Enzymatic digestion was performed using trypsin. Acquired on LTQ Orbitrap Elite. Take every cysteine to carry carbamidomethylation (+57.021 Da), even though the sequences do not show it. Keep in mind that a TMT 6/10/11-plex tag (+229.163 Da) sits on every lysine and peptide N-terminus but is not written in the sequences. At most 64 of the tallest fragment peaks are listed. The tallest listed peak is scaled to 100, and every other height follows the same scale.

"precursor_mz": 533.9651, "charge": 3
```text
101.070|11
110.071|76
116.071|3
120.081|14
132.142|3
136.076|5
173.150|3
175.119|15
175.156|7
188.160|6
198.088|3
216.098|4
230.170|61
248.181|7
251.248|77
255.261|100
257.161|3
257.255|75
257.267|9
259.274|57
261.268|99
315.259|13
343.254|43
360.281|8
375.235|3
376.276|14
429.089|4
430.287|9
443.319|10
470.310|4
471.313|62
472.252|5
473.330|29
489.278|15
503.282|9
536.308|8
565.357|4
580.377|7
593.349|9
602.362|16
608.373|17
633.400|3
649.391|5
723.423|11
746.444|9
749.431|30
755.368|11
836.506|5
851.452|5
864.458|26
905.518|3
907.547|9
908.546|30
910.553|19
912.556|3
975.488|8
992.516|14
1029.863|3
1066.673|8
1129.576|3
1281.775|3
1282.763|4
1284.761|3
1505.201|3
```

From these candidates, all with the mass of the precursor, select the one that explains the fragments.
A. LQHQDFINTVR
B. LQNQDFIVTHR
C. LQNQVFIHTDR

Option A. Series b and y, matched ions: 12 for A, 4 for B and 4 for C.

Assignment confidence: confident, 99%
Annotation:
101.070: imm Q
110.071: imm H
120.081: imm F
175.119: y1
230.170: intact tag
257.161: y2-NH3
315.259: a1
343.254: b1
375.235: y3
443.319: a2
471.313: b2
472.252: y4-NH3
489.278: y4
580.377: a3
602.362: y5
608.373: b3
749.431: y6
851.452: b5
864.458: y7
975.488: y8-NH3
992.516: y8
1129.576: y9